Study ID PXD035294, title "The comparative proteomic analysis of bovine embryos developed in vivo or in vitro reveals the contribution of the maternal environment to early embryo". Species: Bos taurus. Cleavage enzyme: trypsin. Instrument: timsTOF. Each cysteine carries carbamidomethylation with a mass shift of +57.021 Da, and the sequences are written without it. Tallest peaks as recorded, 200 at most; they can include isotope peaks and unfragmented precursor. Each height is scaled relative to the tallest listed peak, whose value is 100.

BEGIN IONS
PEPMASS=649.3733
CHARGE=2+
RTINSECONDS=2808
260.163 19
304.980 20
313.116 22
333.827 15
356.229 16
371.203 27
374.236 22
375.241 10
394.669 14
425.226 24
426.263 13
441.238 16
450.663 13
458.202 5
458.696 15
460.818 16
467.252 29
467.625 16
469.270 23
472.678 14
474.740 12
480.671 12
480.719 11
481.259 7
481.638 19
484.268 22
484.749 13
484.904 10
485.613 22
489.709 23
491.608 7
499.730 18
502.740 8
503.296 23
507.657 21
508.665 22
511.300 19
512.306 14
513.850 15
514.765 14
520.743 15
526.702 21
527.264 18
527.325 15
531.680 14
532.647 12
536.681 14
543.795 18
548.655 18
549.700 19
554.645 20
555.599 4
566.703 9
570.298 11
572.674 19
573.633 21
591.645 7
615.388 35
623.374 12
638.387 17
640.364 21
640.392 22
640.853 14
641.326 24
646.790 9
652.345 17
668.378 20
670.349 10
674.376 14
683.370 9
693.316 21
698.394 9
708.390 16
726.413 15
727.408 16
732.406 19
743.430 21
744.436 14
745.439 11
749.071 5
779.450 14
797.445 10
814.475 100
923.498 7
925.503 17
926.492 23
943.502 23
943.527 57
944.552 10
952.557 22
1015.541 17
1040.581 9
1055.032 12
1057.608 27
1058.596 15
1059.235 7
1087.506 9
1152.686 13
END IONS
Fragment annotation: 374.236 y3+, 615.388 y5+, 743.430 y6+, 814.475 y7+, 943.527 y8+, 484.268 b4+, 683.370 b6+, 356.229 y3-H2O+, 726.413 y6-NH3+, 797.445 y7-NH3+, 925.503 y8-H2O+, 926.492 y8-NH3+, 467.252 b4-NH3+, 640.364 precursor-H2O++, 640.853 precursor-NH3++, 375.241 y3+ M+1, 744.436 y6+ M+1, 745.439 y6+ M+2
Suggested sequence: QLLEAQLQQVK
Match probability: 0.99
Formula: C57H100N16O18
Monoisotopic mass: 1296.7402 Da
Error: -6.2 ppm
Intensity explained: 27%
Backbone bonds with an ion: 5 of 10
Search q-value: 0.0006
Source protein: Golgin B1 (GOLGB1, A0AAA9SMB5)
Residues: 2563-2573
Organism: Bos taurus
Neutral mass: 1296.732 Da